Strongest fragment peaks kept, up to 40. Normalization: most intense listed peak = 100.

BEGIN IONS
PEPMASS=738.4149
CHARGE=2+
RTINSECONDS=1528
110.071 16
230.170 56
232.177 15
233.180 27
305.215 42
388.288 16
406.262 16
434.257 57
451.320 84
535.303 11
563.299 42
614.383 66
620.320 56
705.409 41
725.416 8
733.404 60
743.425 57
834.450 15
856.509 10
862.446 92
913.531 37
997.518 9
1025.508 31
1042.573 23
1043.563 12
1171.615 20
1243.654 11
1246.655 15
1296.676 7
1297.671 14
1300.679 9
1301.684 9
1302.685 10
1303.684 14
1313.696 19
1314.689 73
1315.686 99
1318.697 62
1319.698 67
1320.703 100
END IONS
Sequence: [TMTpro]-EEGIEYK[TMTpro]
Assignment confidence: 99%
Mods: a TMTpro tag on the N-terminus and a TMTpro tag on K7; Formula: C54[13C]14H108N10[15N]4O21; Calculated monoisotopic mass: 1474.8165 Da; Error: -0.8 ppm; Protein: Dihydrolipoyl dehydrogenase, mitochondrial (DLD, P09622); Protein's organism: Homo sapiens; Order not fixed by the main ion series: none
Identified fragments: 305.215 -> whole tag, 406.262 -> a1, 434.257 -> b1, 451.320 -> y1, 535.303 -> a2, 563.299 -> b2, 614.383 -> y2, 620.320 -> b3, 705.409 -> a4, 725.416 -> y3-18, 733.404 -> b4, 743.425 -> y3, 834.450 -> a5, 856.509 -> y4, 862.446 -> b5, 913.531 -> y5, 997.518 -> a6, 1025.508 -> b6, 1042.573 -> y6

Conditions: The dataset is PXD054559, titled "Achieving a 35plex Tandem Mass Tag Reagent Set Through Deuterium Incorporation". The sample under study is from Homo sapiens. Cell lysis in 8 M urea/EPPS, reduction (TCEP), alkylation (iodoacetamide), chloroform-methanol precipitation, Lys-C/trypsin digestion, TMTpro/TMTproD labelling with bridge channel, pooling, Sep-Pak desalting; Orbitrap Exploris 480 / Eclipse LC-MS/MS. Sample details: material: cells. Digestion enzyme: trypsin. For these spectra the fragmentation method was HCD.